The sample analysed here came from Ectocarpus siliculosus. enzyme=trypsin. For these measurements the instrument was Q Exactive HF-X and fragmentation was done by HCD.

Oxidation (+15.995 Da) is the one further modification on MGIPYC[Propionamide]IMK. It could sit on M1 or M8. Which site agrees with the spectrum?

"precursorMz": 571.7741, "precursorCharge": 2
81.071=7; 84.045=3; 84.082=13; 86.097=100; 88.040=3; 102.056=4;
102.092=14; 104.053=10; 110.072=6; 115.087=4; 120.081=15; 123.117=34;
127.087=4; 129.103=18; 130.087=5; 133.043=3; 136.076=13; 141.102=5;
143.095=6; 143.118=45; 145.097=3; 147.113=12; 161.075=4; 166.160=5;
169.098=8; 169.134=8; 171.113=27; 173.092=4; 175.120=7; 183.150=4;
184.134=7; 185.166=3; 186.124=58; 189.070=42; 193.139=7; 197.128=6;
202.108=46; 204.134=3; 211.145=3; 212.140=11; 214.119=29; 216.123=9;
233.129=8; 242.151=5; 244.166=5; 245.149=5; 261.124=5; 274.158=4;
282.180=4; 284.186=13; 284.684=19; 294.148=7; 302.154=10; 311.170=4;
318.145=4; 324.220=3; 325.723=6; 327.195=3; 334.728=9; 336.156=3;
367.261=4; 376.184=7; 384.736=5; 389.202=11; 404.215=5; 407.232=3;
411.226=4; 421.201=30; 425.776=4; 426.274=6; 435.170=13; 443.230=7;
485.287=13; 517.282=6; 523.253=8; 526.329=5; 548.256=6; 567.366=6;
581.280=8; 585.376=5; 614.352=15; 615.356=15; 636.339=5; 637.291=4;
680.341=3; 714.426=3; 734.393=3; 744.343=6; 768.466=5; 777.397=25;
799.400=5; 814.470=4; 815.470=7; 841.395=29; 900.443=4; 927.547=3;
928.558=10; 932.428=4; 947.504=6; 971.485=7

With the modification at M8, the peptide reads MGIPYC[Propionamide]IM[Oxidation]K. Looking at b2 at 189.070, y6^2 at 421.201 and y6 at 841.395, the match is with M8, not with M1.

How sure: very likely
Fragment matches:
* 147.113 = y1
* 294.148 = y2
* 407.232 = y3
* 581.280 = y4
* 744.343 = y5
* 841.395 = y6
* 421.201 = y6^2
* 189.070 = b2
* 302.154 = b3
* 129.103 = y1-18
* 130.087 = y1-17
* 517.282 = y4-64
* 680.341 = y5-64
* 777.397 = y6-64
* 389.202 = y6-64^2
* 947.504 = y8-64
* 161.075 = a2
* 274.158 = a3
* 435.170 = int PYC[Propionamide]
* 548.256 = int IPYC[Propionamide]
* 84.082 = Imm-K-17
* 86.097 = Imm-L/I
* 104.053 = Imm-M
* 136.076 = Imm-Y